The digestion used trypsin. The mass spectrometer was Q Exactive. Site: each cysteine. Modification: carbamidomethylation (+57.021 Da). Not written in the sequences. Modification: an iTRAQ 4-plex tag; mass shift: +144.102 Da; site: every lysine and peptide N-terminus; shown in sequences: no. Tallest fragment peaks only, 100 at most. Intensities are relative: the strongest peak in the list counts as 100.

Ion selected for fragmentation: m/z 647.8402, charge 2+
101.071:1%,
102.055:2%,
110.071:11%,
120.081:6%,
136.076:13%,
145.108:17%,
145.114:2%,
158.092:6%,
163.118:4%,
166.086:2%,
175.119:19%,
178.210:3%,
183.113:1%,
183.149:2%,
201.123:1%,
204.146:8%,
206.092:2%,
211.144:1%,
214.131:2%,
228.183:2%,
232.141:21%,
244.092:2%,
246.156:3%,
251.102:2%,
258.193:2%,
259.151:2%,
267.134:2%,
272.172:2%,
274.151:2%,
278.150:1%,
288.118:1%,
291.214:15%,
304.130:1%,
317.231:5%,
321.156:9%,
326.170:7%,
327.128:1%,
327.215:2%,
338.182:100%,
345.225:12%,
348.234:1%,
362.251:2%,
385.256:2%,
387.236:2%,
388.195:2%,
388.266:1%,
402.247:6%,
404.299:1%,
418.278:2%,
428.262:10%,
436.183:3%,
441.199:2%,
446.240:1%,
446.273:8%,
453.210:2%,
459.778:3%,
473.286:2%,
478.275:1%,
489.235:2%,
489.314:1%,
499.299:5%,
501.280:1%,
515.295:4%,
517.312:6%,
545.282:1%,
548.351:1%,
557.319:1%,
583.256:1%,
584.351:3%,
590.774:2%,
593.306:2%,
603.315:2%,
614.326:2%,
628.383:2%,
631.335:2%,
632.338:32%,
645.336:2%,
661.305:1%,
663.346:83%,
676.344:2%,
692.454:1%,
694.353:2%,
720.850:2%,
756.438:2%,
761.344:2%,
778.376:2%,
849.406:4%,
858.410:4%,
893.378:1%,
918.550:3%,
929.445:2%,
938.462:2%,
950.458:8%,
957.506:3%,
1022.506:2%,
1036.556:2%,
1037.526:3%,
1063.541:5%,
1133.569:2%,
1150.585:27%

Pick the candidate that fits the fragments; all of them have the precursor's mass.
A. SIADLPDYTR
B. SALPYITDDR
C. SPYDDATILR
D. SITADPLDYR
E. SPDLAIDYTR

D, that is, SITADPLDYR.

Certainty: 99%
Marked peaks:
136.076 Y immonium
145.108 whole tag
158.092 y_1-17
175.119 y_1
183.149 int. PL-28
204.146 a_1
211.144 int. PL
232.141 b_1
288.118 int. TAD
317.231 a_2
321.156 y_2-17
326.170 int. DPL
327.215 b_2-18
338.182 y_2
345.225 b_2
418.278 a_3
428.262 b_3-18
436.183 y_3-17
441.199 int. DPLD
446.273 b_3
453.210 y_3
489.235 int. PLDY
489.314 a_4
499.299 b_4-18
517.312 b_4
614.326 b_5-18
632.338 b_5
645.336 y_5-18
663.346 y_5
761.344 y_6-17
778.376 y_6
849.406 y_7
950.458 y_8
957.506 b_8
1063.541 y_9